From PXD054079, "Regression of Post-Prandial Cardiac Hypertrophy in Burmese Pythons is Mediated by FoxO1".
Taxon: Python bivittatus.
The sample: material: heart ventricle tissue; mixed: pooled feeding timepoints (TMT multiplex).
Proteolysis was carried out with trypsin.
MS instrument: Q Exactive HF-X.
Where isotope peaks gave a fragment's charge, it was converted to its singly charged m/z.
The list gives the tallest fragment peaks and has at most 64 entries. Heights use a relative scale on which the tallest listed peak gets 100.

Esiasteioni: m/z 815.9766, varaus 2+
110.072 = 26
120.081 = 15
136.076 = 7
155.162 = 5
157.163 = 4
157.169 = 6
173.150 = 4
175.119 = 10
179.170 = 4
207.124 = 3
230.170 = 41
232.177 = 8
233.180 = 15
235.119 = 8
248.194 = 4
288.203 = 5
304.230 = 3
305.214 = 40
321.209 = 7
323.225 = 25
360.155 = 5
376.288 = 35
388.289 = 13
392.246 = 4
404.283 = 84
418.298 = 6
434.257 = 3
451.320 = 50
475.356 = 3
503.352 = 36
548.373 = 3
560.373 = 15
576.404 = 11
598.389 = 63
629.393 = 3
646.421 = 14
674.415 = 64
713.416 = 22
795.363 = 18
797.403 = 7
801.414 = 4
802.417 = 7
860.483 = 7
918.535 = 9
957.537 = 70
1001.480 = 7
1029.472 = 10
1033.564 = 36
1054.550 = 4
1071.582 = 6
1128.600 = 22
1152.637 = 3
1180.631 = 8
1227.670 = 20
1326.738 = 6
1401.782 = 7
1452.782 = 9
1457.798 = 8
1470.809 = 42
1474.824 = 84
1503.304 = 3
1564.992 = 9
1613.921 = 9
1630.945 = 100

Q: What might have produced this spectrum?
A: (tmtpro)-VVGNPFDFK(tmtpro)
Certainty: 0.99

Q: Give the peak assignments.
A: immonium F = 120.081 | cleaved tag = 305.214 | PFD internal = 360.155 | a1 = 376.288 | b1 = 404.283 | y1 = 451.320 | a2 = 475.356 | b2 = 503.352 | b3 = 560.373 | y2 = 598.389 | a4 = 646.421 | b4 = 674.415 | y3 = 713.416 | y4 = 860.483 | b6 = 918.535 | y5 = 957.537 | b7 = 1033.564 | y6-NH3 = 1054.550 | y6 = 1071.582 | y7 = 1128.600 | a8 = 1152.637 | b8 = 1180.631 | y8 = 1227.670 | prec = 1630.945

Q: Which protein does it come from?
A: aldehyde dehydrogenase (NAD(+)) (ALDH2, A0A9F2R1N7), residues 356 to 364.

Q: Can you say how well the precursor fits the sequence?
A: The expected m/z is 815.9761, making the error +0.7 ppm.